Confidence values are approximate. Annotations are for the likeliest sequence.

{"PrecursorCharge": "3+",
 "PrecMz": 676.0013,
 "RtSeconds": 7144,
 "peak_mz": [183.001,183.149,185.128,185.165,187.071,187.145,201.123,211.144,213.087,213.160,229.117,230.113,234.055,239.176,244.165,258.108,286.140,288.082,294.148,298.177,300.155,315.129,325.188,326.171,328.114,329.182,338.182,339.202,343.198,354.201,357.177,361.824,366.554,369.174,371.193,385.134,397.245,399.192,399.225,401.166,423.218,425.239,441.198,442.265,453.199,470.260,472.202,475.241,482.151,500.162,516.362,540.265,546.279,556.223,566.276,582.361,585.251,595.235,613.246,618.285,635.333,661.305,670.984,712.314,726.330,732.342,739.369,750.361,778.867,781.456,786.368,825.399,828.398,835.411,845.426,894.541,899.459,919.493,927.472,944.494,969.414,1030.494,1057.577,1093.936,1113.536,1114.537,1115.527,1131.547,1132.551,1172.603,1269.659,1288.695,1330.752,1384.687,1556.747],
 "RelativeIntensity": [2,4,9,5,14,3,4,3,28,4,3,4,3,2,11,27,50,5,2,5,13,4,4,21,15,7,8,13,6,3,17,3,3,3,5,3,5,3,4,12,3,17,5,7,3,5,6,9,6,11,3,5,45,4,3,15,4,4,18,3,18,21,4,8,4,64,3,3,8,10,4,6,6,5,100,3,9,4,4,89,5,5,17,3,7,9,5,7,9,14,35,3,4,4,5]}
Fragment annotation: internal AL = 185.13 | internal IV-CO = 185.17 | internal AD = 187.07 | internal DI-CO = 201.12 | internal DP = 213.09 | internal IV = 213.16 | internal DI = 229.12 | internal ADA = 258.11 | b3 = 286.14 | internal GDD = 288.08 | internal DAL = 300.16 | internal PDI = 326.17 | internal DDP = 328.11 | a4 = 329.18 | y2 = 338.18 | b4 = 357.18 | internal ADAL = 371.19 | internal GDDP = 385.13 | internal VIAD = 399.23 | internal LGDD = 401.17 | y7 2+ = 423.22 | internal PDIV = 425.24 | internal DPDI = 441.20 | a5 = 442.27 | b5 = 470.26 | y3 = 475.24 | y4 = 546.28 | y11 2+ = 635.33 | y5 = 661.31 | y6 = 732.34 | y13 2+ = 750.36 | y14 2+ = 778.87 | y7-NH3 = 828.40 | y15 2+ = 835.41 | y7 = 845.43 | y8-NH3 = 927.47 | y8 = 944.49 | b10 = 969.41 | y9 = 1057.58 | y10 = 1172.60 | y11 = 1269.66 | y12 = 1384.69 | y14 = 1556.75
Interpretation: VADALGDDPDIVIADAHYR
Probability: 99%
Runners-up: none in contention
Elemental formula: C88H136N24O31
Monoisotopic mass: 2024.9803 Da
Mass error: +0.9 ppm
Explained intensity: 73%
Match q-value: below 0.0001
Observed mass: 2024.982 Da
Further peaks fit a co-eluting peptide: ASSESRPALMTIAQPLQPK (3+, m/z 675.70): y2 = 244.17 | y5 = 582.36 | b6 = 618.29 | y7 = 781.46 | y8 = 894.54 | b9 = 899.46 | b10 = 1030.49 | b11 = 1131.55

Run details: The material is from Chlorobaculum tepidum TLS. Sample details: material: whole cell lysate; time: 40 hours post incubation. The peptides come from proteins digested with trypsin. Peptide fragmentation: HCD.